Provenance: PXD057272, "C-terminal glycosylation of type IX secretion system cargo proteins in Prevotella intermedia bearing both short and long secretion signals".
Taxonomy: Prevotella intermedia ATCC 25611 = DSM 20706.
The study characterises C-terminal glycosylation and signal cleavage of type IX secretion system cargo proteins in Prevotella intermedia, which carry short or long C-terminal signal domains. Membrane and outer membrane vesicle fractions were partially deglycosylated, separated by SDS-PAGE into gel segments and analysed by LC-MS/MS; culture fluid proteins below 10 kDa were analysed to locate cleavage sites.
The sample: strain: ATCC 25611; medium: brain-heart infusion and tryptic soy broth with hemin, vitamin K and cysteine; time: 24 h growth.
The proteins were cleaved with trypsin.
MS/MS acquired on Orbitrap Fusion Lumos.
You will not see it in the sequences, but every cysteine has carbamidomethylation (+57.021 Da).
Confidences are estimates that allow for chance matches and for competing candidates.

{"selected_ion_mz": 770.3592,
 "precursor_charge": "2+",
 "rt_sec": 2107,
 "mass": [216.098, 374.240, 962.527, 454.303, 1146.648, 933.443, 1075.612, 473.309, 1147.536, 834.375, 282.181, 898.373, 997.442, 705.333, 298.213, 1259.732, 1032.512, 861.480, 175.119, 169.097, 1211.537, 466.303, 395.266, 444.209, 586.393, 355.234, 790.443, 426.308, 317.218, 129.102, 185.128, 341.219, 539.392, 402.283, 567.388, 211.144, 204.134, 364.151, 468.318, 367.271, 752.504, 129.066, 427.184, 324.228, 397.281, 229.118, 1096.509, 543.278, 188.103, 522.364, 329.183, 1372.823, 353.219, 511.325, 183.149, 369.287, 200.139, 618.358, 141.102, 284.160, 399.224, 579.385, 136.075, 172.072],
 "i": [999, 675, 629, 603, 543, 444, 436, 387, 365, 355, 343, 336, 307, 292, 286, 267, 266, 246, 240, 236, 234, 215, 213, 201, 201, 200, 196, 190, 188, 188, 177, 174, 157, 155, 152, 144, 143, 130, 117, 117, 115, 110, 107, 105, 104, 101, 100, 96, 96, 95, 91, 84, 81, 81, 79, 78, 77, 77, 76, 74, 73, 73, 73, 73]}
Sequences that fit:
- TNIDVVEGM[+15.9949]QFDR (99%)
PTMs: oxidation on M9 | Molecular formula: C64H102N18O24S | Theoretical neutral mass: 1538.7035 Da | Intensity explained: 33% | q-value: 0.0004 | Neutral mass: 1538.704 Da | Specificity: one end was not made by the enzyme
Assigned peaks:
  175.119 y1
  188.103 a2
  216.098 b2
  329.183 b3
  427.184 b4-NH3
  444.209 b4
  543.278 b5
  705.333 y6-CH4SO
  834.375 y7-CH4SO
  898.373 y7
  933.443 y8-CH4SO
  997.442 y8
  1032.512 y9-CH4SO
  1096.509 y9
  1147.536 y10-CH4SO
  1211.537 y10